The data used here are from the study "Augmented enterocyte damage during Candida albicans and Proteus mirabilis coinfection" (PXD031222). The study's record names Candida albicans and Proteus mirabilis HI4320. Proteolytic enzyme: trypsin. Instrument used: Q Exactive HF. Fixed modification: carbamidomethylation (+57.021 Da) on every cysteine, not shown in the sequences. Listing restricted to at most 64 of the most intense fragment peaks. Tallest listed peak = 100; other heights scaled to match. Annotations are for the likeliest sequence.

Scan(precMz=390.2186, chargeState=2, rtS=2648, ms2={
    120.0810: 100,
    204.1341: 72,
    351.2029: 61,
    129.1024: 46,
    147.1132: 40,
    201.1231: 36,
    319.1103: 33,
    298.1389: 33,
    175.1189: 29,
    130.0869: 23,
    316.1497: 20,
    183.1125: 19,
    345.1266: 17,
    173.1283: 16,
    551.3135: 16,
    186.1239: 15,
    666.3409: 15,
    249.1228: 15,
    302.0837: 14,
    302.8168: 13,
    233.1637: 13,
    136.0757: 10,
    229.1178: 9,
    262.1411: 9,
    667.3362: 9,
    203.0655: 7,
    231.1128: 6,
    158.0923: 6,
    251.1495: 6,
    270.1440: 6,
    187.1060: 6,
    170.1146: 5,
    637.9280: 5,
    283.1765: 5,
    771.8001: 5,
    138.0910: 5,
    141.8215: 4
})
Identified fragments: 147.1132 -> y1 +K | 204.1341 -> y2 +G | 351.2029 -> y3 +F | 551.3135 -> y5 +SL | 666.3409 -> y6 +D | 229.1178 -> b2 +ID | 316.1497 -> b3 +S | 129.1024 -> y1-H2O | 130.0869 -> y1-NH3 | 186.1239 -> y2-H2O | 187.1060 -> y2-NH3 | 298.1389 -> b3-H2O | 201.1231 -> a2 | 203.0655 -> int DS | 120.0810 -> imm. F
Peptide: IDSLFGK
Probability: 0.99
Formula: C36H58N8O11
Precursor error: +0.2 ppm
Intensity explained: 66%
Stretches of unproven order: none